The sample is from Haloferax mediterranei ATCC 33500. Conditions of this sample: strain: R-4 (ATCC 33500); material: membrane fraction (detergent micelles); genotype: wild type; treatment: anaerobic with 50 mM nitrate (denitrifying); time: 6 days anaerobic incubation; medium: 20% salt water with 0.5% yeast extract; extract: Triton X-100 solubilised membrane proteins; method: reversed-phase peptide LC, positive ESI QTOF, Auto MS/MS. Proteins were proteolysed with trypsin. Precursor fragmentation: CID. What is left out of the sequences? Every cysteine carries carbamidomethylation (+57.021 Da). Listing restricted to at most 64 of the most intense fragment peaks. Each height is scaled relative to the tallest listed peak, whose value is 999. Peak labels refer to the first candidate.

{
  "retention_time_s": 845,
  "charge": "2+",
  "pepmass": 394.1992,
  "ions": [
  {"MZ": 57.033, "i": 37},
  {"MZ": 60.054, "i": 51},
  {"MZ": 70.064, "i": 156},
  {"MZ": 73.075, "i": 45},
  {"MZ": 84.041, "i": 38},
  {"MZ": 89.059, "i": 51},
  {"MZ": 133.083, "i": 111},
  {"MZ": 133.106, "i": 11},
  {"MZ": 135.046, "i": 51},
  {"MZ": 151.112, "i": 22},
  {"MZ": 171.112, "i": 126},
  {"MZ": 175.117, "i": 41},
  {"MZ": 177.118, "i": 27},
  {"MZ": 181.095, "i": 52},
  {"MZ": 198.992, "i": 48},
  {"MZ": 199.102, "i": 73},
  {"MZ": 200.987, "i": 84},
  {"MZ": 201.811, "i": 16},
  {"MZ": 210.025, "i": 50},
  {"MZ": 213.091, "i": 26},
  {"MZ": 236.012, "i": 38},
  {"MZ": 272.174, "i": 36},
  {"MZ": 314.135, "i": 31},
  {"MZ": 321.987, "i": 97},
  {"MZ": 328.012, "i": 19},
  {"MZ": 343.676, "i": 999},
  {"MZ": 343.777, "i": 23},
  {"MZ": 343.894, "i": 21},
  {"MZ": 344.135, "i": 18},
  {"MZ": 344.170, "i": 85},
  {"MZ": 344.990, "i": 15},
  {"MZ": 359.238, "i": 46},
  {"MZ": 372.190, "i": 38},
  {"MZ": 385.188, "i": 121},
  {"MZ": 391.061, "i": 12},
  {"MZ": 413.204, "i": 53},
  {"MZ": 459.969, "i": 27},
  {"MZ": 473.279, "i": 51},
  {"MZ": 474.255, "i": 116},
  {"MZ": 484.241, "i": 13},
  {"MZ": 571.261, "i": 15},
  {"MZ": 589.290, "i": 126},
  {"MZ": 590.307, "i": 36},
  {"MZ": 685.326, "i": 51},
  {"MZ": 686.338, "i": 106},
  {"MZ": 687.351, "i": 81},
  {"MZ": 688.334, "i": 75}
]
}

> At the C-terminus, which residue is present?
The residue is arginine (R).

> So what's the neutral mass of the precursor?
First m/z − 1.00728, then × 2: 786.384 Da.

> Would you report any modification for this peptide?
No, nothing to report.

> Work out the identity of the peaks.
70.064 P immonium | 171.112 a2 | 175.117 y1 | 181.095 b2-H2O | 314.135 b3 | 343.676 y6++ | 359.238 y3 | 385.188 precursor-H2O++ | 474.255 y4 | 589.290 y5 | 686.338 y6

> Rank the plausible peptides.
1) TPDDLAR, probability 90%

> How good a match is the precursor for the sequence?
Theoretical m/z 394.2009; mass error -4.2 ppm.